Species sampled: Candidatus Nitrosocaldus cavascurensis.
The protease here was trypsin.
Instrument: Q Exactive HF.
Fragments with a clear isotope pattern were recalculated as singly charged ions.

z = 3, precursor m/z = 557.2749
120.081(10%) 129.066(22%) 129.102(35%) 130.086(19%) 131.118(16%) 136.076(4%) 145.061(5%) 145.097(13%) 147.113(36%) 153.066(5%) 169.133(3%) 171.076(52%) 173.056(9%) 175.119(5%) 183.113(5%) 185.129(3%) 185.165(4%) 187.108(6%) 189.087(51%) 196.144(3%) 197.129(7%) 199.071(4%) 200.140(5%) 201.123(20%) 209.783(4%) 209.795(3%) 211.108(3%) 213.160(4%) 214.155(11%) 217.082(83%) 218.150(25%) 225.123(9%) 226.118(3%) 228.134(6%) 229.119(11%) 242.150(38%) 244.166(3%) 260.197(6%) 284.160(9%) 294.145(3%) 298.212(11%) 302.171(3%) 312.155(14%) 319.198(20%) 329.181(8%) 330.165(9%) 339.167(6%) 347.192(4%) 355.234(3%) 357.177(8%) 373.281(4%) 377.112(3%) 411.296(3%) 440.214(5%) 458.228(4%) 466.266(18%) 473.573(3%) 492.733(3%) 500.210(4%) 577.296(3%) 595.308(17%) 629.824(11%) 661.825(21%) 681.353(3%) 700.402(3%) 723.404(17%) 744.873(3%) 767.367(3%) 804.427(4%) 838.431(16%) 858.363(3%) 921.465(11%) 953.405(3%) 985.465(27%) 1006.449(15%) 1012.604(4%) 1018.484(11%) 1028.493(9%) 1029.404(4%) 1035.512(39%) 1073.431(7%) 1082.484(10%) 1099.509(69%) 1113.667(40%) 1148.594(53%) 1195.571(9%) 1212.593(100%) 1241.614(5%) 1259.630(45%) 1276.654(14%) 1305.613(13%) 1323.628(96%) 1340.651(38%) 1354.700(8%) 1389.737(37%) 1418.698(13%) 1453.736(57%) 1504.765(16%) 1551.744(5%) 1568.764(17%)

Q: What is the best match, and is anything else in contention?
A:
- TDLQLNM(ox)DKEFTAK | 99%

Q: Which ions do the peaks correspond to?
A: [(120.081, "immonium F"), (129.102, "y1-H2O"), (130.086, "y1-NH3"), (147.113, "y1"), (189.087, "a2"), (199.071, "b2-H2O"), (200.140, "y2-H2O"), (201.123, "y2-NH3"), (214.155, "internal LQ-CO"), (217.082, "b2"), (218.150, "y2"), (225.123, "y4-NH3++"), (228.134, "internal LN"), (229.119, "internal DL"), (242.150, "internal LQ"), (302.171, "a3"), (312.155, "b3-H2O"), (319.198, "y3"), (330.165, "b3"), (355.234, "internal LQL"), (357.177, "internal DLQ"), (377.112, "internal NM(ox)D"), (440.214, "b4-H2O"), (458.228, "b4"), (466.266, "y4"), (577.296, "y5-H2O"), (595.308, "y5"), (661.825, "y11-H2O++"), (723.404, "y6"), (838.431, "y7"), (921.465, "y8-CH4SO"), (985.465, "y8"), (1035.512, "y9-CH4SO"), (1082.484, "y9-NH3"), (1099.509, "y9"), (1148.594, "y10-CH4SO"), (1195.571, "y10-NH3"), (1212.593, "y10"), (1276.654, "y11-CH4SO"), (1323.628, "y11-NH3"), (1340.651, "y11"), (1389.737, "y12-CH4SO"), (1453.736, "y12"), (1504.765, "y13-CH4SO"), (1551.744, "y13-NH3"), (1568.764, "y13")]

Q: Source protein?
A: YNCE-like beta-propeller domain-containing protein (NCAV_0415, A0A2K5APS5), residues 212 to 225.